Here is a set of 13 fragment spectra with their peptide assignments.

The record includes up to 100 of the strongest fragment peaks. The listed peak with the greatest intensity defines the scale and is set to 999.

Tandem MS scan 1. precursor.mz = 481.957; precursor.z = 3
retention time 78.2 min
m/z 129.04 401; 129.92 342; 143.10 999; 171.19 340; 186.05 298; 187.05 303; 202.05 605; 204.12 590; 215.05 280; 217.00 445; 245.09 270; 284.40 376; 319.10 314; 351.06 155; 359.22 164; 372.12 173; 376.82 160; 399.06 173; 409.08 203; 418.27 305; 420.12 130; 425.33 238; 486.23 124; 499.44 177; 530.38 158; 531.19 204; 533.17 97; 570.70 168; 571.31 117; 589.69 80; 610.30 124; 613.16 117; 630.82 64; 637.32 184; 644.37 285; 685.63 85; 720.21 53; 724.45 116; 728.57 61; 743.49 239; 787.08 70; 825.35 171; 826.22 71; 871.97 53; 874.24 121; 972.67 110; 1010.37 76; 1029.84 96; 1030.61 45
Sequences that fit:
#1 GIPFTGKVLLVDGK, 99%
Taxon: Bos taurus
Stretches of unproven order: G1-I2, P3-K7, G13-K14
Ions assigned: y1-H2O 129.04, a2 143.10, b2 171.19, y2-H2O 186.05, y2-NH3 187.05, y2 204.12, y3 319.10, b7²⁺ 351.06, y7²⁺ 372.12, y4 418.27, y12³⁺ 425.33, y5 531.19, y12²⁺ 637.32, y6 644.37, y7 743.49

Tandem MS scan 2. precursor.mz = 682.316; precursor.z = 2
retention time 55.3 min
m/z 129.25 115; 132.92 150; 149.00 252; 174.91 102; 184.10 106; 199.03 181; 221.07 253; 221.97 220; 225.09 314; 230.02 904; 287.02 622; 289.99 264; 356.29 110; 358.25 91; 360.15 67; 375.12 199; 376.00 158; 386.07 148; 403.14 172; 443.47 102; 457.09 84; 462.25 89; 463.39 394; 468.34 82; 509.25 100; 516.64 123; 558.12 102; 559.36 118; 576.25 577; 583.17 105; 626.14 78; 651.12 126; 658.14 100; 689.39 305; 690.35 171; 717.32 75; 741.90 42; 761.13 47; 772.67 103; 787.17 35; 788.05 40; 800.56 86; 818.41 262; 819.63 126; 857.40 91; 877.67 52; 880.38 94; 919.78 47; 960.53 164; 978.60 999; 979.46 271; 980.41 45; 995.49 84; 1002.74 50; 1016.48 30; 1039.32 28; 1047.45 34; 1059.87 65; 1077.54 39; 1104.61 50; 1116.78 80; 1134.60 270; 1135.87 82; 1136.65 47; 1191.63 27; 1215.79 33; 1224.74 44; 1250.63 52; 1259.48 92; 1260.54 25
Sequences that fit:
#1 NDGVC(cam)EIISNSR, 99%
Taxon: Danio rerio
Stretches of unproven order: N1-D2, S9-R12
Ions assigned: b2 230.02, b3 287.02, b4 386.07, y4 463.39, y5 576.25, b6-NH3 658.14, y6 689.39, y6+i 690.35, y7 818.41, y8 978.60, y8+i 979.46, y9 1077.54, y10 1134.60

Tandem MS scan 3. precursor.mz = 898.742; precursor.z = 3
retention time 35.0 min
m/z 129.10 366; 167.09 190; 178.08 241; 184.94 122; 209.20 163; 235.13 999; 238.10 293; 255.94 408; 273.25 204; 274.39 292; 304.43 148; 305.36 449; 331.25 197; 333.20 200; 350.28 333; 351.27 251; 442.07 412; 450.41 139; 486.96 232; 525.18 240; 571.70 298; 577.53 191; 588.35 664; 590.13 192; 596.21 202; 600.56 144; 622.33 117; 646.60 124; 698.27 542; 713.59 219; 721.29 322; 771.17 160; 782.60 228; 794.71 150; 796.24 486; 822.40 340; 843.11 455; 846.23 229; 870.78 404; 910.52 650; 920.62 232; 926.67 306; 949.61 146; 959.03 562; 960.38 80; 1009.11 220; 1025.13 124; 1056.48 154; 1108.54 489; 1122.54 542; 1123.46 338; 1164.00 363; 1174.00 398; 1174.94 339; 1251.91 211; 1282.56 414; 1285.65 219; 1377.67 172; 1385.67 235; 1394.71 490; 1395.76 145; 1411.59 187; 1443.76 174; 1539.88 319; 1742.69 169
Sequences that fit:
#1 LVHPTDKYSNKEC(cam)PDNAEEYER, 99%
Taxon: Danio rerio
Stretches of unproven order: L1-H3, P4-Y8, S9-N10, P14-D15, A17-E18, E19-R22
Ions assigned: b3-NH3 333.20, b3 350.28, b13³⁺ 525.18, y4 596.21, y19³⁺ 782.60, y6 796.24, y14²⁺ 870.78, y7 910.52, y9 1122.54, y9+i 1123.46, y10 1282.56, y11 1411.59, y12 1539.88

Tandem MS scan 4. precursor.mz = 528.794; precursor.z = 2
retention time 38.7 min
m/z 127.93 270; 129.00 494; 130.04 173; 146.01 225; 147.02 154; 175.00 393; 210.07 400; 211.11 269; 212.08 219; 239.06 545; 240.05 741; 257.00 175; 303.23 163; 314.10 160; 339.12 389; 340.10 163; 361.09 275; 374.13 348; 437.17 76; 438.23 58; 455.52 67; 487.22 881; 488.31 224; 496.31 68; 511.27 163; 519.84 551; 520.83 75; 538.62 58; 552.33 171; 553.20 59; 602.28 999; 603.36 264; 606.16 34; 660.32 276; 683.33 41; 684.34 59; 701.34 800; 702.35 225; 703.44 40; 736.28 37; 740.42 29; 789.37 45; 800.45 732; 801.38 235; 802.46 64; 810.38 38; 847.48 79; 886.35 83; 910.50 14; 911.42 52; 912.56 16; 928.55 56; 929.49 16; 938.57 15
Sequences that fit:
#1 QQVVDIAQR, 99%
Taxon: Danio rerio
Stretches of unproven order: none
Ions assigned: y1 175.00, b2-H2O 239.06, b2-NH3 240.05, b2 257.00, y2 303.23, b3-NH3 339.12, y3 374.13, b4-H2O 437.17, y4 487.22, y4+i 488.31, precursor-H2O²⁺ 519.84, y5 602.28, y5+i 603.36, y6-NH3 684.34, y6 701.34, y6+i 702.35, b7-H2O 736.28, y7 800.45, y7+i 801.38, y8-H2O 910.50, y8-NH3 911.42, y8-NH3+i 912.56, y8 928.55, y8+i 929.49

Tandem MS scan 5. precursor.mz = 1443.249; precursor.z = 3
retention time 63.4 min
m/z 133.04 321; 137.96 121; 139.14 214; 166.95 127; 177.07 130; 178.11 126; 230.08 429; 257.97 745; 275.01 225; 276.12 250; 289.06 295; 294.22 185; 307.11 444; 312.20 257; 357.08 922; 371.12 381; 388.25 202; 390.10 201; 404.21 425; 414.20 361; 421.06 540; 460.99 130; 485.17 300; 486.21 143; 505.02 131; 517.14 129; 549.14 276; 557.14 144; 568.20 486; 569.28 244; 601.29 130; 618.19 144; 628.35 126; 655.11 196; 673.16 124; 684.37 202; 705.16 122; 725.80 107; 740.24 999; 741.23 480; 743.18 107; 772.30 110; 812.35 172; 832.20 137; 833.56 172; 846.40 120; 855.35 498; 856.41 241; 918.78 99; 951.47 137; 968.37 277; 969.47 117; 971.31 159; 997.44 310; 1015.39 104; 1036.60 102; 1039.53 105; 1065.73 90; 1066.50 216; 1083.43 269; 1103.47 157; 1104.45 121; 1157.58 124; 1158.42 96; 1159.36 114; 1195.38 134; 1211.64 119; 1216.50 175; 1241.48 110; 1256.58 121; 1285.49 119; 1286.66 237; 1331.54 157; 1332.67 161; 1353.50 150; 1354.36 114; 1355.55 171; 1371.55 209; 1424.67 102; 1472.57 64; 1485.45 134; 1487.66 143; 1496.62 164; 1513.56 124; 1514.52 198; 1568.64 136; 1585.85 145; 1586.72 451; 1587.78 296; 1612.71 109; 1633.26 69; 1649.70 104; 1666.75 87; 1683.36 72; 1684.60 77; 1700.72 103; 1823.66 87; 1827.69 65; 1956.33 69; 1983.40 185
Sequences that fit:
#1 C(cam)PVGFEGIHC(cam)QNNVNDC(cam)AGQPC(cam)LNGGTC(cam)QDLDGDFNC(cam)K, 99%
Taxon: Danio rerio
Stretches of unproven order: C1-P2, E6-H9, N15-G19, Q20-L23, N24-G26, T27-Q29, G33-D34, C37-K38
Ions assigned: a1 133.04, a2 230.08, b2 257.97, y2-H2O 289.06, y2 307.11, b3 357.08, y6²⁺ 371.12, b4 414.20, y3 421.06, y4 568.20, y4+i 569.28, y6 740.24, y6+i 741.23, y7 855.35, y7+i 856.41, y8 968.37, b9 997.44, b19²⁺ 1065.73, y9 1083.43, b10 1157.58, b10+i 1158.42, y33³⁺ 1256.58, b11 1285.49, y11-H2O 1353.50, y11-H2O+i 1354.36, y12 1472.57, b13-NH3 1496.62, b13 1513.56, b14 1612.71, y15 1700.72, b33²⁺ or b16-H2O 1823.66

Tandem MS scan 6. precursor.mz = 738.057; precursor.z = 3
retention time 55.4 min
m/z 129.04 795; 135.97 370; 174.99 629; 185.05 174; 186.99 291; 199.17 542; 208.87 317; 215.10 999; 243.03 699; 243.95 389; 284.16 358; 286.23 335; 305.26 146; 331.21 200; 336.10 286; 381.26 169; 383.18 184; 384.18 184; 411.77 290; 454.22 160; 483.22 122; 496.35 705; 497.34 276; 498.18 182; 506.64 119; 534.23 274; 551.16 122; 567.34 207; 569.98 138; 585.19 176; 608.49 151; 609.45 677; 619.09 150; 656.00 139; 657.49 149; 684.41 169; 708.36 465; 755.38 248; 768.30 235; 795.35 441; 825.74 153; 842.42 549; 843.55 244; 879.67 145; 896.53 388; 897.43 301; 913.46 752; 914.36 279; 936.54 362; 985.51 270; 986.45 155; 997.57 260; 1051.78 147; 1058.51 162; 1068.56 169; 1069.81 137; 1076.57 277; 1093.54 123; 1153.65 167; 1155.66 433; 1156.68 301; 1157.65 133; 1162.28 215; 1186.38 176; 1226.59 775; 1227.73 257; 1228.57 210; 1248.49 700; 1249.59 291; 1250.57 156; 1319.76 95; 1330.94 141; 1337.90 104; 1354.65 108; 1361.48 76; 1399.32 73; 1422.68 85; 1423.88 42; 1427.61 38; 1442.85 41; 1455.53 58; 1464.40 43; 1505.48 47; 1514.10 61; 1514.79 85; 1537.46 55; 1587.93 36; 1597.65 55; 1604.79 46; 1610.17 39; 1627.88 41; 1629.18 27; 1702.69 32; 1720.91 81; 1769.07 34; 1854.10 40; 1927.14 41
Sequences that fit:
#1 IEVNEDGTKASATTSVILHAR, 99%
Taxon: Danio rerio
Stretches of unproven order: I1-E2, V3-E5, D6-G7, H19-A20
Ions assigned: y1 174.99, a2 215.10, b2 243.03, y5²⁺ 305.26, y3 383.18, y4 496.35, y4+i 497.34, b5-H2O 567.34, b5 585.19, b12²⁺ 608.49, y5 609.45, y19³⁺ 657.49, y6 708.36, y7 795.35, y8 896.53, y19²⁺ 985.51, y9 997.57, y10 1068.56, y11 1155.66, y11+i 1156.68, y12 1226.59, y12+i 1227.73, y13 1354.65, y14 1455.53, y16 1627.88

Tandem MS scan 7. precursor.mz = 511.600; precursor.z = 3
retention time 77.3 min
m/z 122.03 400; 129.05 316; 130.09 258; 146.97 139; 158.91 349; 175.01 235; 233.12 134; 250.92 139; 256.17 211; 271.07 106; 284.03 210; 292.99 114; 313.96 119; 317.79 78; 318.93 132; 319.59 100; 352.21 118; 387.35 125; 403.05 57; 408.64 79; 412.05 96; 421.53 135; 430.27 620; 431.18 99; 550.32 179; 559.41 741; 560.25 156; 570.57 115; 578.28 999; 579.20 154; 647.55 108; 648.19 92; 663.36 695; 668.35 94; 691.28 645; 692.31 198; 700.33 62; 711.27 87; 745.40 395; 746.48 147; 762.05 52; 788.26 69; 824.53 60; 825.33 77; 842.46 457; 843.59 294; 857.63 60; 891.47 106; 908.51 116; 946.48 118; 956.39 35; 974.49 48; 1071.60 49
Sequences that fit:
#1 EREYIPWEAALR, 99%
Taxon: Danio rerio
Stretches of unproven order: E1-Y4, A9-L11
Ions assigned: imm W 158.91, y1 175.01, y7²⁺ 421.53, y4 430.27, y4+i 431.18, y5 559.41, b4 578.28, b4+i 579.20, a5 663.36, b5 691.28, b5+i 692.31, y6 745.40, y6+i 746.48, b6 788.26, y7-H2O 824.53, y7-NH3 825.33, y7 842.46, y7+i 843.59, b7-H2O 956.39, b7 974.49

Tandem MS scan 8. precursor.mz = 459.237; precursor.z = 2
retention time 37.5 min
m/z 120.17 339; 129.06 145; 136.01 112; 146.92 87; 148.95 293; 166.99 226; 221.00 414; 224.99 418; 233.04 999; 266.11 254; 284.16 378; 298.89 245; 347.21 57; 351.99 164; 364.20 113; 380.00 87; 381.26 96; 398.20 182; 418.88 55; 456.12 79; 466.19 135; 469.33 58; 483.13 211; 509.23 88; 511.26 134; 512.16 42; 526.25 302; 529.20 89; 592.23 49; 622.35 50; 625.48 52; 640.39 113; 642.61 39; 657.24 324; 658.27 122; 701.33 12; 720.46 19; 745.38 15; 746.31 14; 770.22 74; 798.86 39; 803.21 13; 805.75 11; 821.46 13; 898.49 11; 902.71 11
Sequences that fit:
#1 FIMGANHK, 99%
Taxon: Danio rerio
Stretches of unproven order: F1-I2, H7-K8
Ions assigned: y1-H2O 129.06, a2 233.04, y2-H2O 266.11, y2 284.16, a3 364.20, y3-NH3 381.26, y3 398.20, y4 469.33, y5-NH3 509.23, y5 526.25, y6 657.24, y6+i 658.27

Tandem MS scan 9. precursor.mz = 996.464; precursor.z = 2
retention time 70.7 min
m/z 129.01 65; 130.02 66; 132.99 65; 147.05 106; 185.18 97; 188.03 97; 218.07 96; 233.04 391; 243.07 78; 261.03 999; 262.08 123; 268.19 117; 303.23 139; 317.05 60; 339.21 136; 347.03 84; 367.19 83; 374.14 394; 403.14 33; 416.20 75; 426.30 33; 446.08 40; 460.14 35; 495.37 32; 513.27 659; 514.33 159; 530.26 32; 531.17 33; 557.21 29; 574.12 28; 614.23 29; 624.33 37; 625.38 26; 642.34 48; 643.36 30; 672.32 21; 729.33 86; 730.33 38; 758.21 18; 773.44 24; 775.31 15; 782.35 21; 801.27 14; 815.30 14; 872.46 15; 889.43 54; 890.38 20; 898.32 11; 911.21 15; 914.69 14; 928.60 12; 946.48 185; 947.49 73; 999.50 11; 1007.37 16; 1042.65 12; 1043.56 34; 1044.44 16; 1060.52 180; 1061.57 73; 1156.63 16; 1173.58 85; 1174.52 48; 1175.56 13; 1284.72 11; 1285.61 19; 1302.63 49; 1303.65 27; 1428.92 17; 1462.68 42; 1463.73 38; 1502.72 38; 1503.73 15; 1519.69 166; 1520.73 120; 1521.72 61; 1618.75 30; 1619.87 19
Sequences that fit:
#1 MELVGC(cam)ELNGC(cam)SEPLGVK, 99%
Taxon: Danio rerio
Stretches of unproven order: M1-E2, G16-V17
Ions assigned: y1-H2O 129.01, y1-NH3 130.02, y1 147.05, a2 233.04, b2-H2O 243.07, b2 261.03, y3 303.23, b3 374.14, y4 416.20, y5-H2O 495.37, y5 513.27, y5+i 514.33, b5 530.26, y6-H2O 624.33, y6 642.34, b6-H2O 672.32, y7 729.33, y7+i 730.33, b7-H2O 801.27, y8 889.43, y8+i 890.38, y9 946.48, y9+i 947.49, y10-NH3 1043.56, y10-NH3+i 1044.44, y10 1060.52, y10+i 1061.57, y11 1173.58, y11+i 1174.52, y12 1302.63, y12+i 1303.65, y13 1462.68, y13+i 1463.73, y14-NH3 1502.72, y14-NH3+i 1503.73, y14 1519.69, y14+i 1520.73, y15 1618.75, y15+i 1619.87

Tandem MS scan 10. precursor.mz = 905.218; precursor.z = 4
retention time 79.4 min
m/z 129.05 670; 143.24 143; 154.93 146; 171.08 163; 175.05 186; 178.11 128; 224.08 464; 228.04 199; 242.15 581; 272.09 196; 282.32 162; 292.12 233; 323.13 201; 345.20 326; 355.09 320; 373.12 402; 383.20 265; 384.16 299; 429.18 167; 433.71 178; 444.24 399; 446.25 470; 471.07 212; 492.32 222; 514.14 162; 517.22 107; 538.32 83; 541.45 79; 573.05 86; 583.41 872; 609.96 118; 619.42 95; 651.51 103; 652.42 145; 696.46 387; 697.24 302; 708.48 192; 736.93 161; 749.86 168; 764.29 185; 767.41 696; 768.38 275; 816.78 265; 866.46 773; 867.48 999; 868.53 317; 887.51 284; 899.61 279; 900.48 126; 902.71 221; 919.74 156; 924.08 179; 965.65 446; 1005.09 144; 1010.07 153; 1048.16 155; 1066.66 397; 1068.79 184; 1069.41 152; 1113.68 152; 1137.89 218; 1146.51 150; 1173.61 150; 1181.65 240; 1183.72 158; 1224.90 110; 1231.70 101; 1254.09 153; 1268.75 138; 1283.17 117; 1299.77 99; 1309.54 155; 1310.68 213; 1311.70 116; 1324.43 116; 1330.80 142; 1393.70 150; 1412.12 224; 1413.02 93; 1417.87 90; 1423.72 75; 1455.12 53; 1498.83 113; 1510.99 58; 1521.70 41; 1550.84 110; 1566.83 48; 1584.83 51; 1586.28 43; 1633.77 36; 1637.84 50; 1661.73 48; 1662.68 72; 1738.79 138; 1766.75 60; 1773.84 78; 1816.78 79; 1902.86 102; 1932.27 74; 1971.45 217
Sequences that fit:
#1 ATSIVKWISKQQNC(cam)QGGFSSTQDTVVALHALSR, 99%
Taxon: Bos taurus
Stretches of unproven order: T2-I4, V5-I8, S9-F18, A30-S32
Ions assigned: y1 175.05, y4²⁺ 224.08, b3-H2O 242.15, a4 345.20, b4-H2O 355.09, b4 373.12, y4-NH3 429.18, y8²⁺ 433.71, a5 444.24, y4 446.25, y5 583.41, y6 696.46, b20³⁺ 736.93, y7 767.41, y7+i 768.38, y8 or y16²⁺ 866.46, b8 899.61, b8+i 900.48, y9 965.65, y10 1066.66, y11 1181.65, y12 1309.54, y13-NH3 1393.70, y15-H2O 1566.83, y15 1584.83, y32²⁺ 1773.84

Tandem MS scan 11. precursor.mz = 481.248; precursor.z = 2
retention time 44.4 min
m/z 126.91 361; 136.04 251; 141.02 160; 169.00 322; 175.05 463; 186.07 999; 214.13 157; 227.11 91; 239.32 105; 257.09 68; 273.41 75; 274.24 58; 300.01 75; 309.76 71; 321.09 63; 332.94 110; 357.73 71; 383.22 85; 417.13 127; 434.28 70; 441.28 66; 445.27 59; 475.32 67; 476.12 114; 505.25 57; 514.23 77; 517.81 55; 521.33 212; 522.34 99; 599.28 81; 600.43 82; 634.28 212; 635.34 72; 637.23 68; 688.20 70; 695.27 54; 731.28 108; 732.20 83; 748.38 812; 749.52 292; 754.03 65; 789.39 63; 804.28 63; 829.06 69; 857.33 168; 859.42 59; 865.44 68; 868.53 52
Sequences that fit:
#1 NVNLSC(cam)VR, 99%
Stretches of unproven order: N1-V2
Ions assigned: y1 175.05, a2 186.07, b2 214.13, y2-NH3 257.09, y3-NH3 417.13, y3 434.28, b4 441.28, y4 521.33, y4+i 522.34, y5 634.28, y5+i 635.34, b6 688.20, y6-NH3 731.28, y6 748.38, y6+i 749.52

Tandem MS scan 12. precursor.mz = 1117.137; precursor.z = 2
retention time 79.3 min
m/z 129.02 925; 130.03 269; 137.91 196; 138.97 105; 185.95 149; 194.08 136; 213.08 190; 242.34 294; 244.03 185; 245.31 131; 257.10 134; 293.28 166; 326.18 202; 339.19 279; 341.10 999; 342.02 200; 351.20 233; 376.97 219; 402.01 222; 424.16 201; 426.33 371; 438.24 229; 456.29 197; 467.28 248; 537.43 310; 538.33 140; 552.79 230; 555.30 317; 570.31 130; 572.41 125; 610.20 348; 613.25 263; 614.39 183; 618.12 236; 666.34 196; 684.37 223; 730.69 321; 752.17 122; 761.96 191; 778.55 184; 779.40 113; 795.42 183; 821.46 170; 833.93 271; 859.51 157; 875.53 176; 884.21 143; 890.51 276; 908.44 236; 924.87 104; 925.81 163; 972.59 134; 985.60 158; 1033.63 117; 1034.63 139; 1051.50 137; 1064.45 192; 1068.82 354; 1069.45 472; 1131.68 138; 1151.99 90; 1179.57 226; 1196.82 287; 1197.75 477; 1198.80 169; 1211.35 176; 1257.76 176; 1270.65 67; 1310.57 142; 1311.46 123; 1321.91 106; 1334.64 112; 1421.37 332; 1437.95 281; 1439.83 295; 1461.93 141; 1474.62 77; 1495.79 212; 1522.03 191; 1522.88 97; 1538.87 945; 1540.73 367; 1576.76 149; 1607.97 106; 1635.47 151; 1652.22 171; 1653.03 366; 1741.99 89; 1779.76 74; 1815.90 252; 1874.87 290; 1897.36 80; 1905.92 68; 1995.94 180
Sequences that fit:
#1 LKPDQITQIQPQQLSLNLR, 99%
Taxon: Danio rerio
Stretches of unproven order: L1-K2, D4-Q5, P11-R19
Ions assigned: b2 242.34, b3 339.19, a4 426.33, b7-H2O 778.55, b8 924.87, y9 1068.82, y10 1196.82, y12 1437.95, y13-NH3 1522.03, y13-NH3+i 1522.88, y13 1538.87, y14 1652.22

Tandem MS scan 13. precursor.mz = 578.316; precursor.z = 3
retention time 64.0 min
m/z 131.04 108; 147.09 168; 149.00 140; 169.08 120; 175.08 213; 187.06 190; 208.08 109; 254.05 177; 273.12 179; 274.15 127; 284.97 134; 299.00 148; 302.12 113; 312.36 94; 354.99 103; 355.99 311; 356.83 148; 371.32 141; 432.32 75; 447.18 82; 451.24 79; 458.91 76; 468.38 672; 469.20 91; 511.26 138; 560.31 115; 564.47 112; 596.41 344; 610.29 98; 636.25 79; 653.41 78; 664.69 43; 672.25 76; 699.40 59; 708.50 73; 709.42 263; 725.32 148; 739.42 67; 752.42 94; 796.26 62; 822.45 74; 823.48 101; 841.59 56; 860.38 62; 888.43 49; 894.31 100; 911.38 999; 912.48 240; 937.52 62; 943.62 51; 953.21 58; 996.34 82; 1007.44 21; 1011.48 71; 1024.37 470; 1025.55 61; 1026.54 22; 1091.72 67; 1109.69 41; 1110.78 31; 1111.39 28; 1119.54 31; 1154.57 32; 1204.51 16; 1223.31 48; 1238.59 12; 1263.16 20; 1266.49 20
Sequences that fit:
#1 RPGAEVDADLIQPPVR, 99%
Taxon: Danio rerio
Stretches of unproven order: R1-P2, G3-E5
Ions assigned: y1 175.08, b2 254.05, y2 274.15, y3 371.32, b9-H2O²⁺ 447.18, y4-NH3 451.24, y4 468.38, b5 511.26, b11-H2O²⁺ 560.31, y5 596.41, b6 610.29, y6 709.42, b7 725.32, b8 796.26, y7 822.45, b9 911.38, b9+i 912.48, y8 937.52, b10-NH3 1007.44, b10 1024.37, b10+i 1025.55, b11-H2O 1119.54

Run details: The sample was prepared from Danio rerio. Digestion was done with trypsin. Spectra were acquired by HCD fragmentation; the instrument was LTQ Orbitrap. The fragment scans are low resolution (about ±0.5 m/z).